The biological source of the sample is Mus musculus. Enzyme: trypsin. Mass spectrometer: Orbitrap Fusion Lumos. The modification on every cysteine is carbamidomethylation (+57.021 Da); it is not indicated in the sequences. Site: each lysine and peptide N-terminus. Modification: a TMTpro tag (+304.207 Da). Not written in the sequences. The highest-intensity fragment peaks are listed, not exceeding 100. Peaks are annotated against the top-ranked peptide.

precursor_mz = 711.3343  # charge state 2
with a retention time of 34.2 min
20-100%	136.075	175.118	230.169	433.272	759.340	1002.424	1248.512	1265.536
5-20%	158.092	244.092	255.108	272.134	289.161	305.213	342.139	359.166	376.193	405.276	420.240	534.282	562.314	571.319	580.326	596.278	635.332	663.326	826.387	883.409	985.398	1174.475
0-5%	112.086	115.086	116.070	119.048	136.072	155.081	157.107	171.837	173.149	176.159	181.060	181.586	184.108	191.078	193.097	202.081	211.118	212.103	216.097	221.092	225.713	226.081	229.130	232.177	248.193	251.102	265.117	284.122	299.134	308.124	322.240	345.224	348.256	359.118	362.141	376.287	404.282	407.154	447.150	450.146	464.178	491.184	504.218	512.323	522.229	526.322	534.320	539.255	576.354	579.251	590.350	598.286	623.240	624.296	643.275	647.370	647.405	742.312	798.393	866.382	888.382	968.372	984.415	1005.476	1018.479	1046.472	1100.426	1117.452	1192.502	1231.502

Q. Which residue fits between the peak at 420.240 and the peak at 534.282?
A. It works out to 114.042, which fits asparagine (N) (residue mass 114.043).

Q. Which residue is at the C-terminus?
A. R (arginine).

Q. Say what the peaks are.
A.
112.09 → imm(R-NH3)
136.08 → imm(Y)
157.11 → y1-H2O
158.09 → y1-NH3
175.12 → y1
193.10 → YG-CO internal
202.08 → SN internal
216.10 → NE-CO internal
221.09 → YG internal
226.08 → NE-H2O internal
244.09 → NE internal
251.10 → YS internal
272.13 → y2-NH3
289.16 → y2
305.21 → tag ion
308.12 → GYS internal
359.17 → y3-NH3
376.19 → y3
407.15 → NEY internal
420.24 → b1
464.18 → NEYG internal
522.23 → y4-NH3
534.28 → b2
539.26 → y4
579.25 → y5-NH3
596.28 → y5
635.33 → a3
663.33 → b3
742.31 → y6-NH3
759.34 → y6
798.39 → a4
826.39 → b4
866.38 → b5-NH3
883.41 → b5
888.38 → y7
984.42 → y8-H2O
985.40 → y8-NH3
1002.42 → y8
1018.48 → a6
1046.47 → b6

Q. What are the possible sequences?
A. DNEYGYSNR (99%)

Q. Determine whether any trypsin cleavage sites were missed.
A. Missed sites: 0.